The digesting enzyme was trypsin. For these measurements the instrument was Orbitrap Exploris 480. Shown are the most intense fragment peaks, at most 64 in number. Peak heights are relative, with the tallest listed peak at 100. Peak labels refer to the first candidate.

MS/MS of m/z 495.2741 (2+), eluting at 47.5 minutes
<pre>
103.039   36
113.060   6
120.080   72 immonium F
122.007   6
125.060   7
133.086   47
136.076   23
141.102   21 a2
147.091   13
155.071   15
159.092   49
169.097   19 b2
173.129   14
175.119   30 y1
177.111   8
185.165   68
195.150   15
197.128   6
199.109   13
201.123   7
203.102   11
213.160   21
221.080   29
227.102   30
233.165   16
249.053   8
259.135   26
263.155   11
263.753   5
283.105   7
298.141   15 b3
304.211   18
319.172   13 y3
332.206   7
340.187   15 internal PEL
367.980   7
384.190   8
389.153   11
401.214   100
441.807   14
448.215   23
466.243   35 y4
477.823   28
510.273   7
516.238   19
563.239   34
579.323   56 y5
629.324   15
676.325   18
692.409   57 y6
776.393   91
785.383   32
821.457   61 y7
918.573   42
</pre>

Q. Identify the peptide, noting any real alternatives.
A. {"APELLFGSR": "confident, 99%"}

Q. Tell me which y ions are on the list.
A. y1, y3, y4, y5, y6 and y7.

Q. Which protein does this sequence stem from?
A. Cyclin-dependent kinase D-2 (CDKD-2, Q9C9M7), residues 178 to 186 (shared; other genes: 2).

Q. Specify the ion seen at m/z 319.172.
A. Peak m/z 319.172 -> y3: the last 3 residues (GSR), charge 1+.